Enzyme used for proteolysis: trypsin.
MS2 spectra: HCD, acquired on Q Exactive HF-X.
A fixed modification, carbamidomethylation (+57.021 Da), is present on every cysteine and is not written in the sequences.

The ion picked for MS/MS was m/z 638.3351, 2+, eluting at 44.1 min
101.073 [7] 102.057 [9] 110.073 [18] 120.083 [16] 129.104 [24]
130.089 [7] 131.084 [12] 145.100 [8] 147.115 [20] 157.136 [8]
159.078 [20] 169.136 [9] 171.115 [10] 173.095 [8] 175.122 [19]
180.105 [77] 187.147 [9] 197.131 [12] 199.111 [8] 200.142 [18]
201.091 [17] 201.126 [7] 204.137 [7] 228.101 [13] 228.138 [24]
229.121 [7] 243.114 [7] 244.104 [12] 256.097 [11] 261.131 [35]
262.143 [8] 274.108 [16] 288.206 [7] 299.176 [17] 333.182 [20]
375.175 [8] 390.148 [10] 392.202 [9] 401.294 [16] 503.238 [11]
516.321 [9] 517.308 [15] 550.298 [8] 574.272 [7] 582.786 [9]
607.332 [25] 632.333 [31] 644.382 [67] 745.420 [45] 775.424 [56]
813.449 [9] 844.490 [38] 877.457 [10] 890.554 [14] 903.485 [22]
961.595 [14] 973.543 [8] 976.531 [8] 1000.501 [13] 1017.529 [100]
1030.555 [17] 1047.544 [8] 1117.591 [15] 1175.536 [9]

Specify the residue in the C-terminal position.
K = lysine.

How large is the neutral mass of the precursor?
Neutral mass = 2 × (m/z − 1.00728) = 1274.656 Da.

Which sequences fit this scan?
ASSGEVIN(deam)AIADK
Estimated probability: 0.99

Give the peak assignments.
147.115 is y1, 262.143 is y2, 333.182 is y3, 517.308 is y5, 632.333 is y6, 745.420 is y7, 844.490 is y8, 973.543 is y9, 1030.555 is y10, 1117.591 is y11, 159.078 is b2, 129.104 is y1-H2O, 130.089 is y1-NH3, 550.298 is y11-H2O^2, 228.101 is b3-H2O, 131.084 is a2, 256.097 is internal-SGE-H2O, 274.108 is internal-SGE, 102.057 is imm. E

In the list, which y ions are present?
y1, y2, y3, y5, y6, y7, y8, y9, y10 and y11.

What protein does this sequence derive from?
Transketolase (tkt, A0A1D2K664, Brochothrix thermosphacta), residues 357 to 369.

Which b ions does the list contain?
b2.